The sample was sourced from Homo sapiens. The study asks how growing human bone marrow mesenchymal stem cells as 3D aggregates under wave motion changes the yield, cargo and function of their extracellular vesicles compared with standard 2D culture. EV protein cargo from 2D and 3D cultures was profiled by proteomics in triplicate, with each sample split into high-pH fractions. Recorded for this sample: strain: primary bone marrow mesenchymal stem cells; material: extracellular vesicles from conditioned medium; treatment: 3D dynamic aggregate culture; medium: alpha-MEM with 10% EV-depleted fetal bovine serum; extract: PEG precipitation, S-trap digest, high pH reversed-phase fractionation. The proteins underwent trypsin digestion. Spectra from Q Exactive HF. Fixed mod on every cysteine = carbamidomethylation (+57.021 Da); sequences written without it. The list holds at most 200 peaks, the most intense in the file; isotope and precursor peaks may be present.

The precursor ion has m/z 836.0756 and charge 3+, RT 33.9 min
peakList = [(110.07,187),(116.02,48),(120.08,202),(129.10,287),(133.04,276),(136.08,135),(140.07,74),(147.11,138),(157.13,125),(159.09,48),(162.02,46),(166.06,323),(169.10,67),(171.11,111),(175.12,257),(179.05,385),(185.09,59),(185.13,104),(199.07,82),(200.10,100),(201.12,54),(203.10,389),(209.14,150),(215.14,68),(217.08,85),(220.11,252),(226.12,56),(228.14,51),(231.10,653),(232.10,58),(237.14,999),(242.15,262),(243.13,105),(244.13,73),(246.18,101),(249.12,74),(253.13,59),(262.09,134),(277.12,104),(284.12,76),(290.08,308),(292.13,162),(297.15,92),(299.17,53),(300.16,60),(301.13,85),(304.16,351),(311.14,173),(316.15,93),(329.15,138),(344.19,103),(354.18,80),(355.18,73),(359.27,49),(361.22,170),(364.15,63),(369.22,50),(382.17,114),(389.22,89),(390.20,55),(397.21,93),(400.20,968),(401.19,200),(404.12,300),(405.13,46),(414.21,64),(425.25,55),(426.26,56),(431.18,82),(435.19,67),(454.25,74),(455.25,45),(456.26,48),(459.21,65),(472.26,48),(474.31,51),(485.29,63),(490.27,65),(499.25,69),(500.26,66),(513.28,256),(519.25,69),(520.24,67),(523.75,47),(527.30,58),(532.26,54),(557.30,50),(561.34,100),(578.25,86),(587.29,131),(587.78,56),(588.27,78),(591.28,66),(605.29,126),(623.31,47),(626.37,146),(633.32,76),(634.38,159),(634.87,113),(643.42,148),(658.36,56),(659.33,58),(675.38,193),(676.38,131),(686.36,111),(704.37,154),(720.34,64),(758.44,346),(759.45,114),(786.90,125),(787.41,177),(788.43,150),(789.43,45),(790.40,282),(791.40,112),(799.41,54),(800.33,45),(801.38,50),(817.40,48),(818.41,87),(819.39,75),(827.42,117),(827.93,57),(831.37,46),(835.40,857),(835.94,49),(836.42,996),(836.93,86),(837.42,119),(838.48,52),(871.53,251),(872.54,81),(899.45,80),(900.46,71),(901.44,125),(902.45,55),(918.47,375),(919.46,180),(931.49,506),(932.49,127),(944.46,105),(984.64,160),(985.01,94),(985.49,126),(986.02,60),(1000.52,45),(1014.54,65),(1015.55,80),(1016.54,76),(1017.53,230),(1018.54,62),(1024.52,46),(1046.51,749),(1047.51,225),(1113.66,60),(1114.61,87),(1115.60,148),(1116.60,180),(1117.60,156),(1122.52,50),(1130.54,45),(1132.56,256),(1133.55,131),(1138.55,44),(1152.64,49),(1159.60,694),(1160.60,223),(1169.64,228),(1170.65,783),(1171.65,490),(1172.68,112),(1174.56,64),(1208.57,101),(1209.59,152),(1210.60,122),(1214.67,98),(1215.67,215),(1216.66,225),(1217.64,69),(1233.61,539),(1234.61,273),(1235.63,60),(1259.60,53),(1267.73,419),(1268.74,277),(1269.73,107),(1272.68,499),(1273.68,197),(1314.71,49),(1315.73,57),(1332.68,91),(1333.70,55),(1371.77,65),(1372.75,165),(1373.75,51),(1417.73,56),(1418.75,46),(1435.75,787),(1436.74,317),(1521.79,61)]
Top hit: TEIDKPSQM[Oxidation]QVTDVQDNSIS[Formyl]VK, 0.20; or TEIDKPSQM[Oxidation]QVTDVQDNS[Formyl]ISVK, 0.20
Localization is not certain.
Explained peaks (best match): 129.10: y1-H2O, 147.11: y1, 203.10: a2, 231.10: b2, 232.10: b2 isotope, 246.18: y2, 344.19: b3, 459.21: b4, 474.31: y4, 523.75: b9++, 561.34: y5, 587.78: b10++, 675.38: y6, 676.38: y6 isotope, 790.40: y7, 791.40: y7 isotope, 899.45: b8, 900.46: b8 isotope, 901.44: y8-NH3, 902.45: y8-NH3 isotope, 918.47: y8, 1000.52: y9-NH3, 1017.53: y9, 1018.54: y9 isotope, 1024.52: y18++, 1046.51: b9, 1047.51: b9 isotope, 1122.52: b20-NH3++, 1132.56: y10, 1174.56: b10, 1233.61: y11, 1234.61: y11 isotope, 1332.68: y12, 1333.70: y12 isotope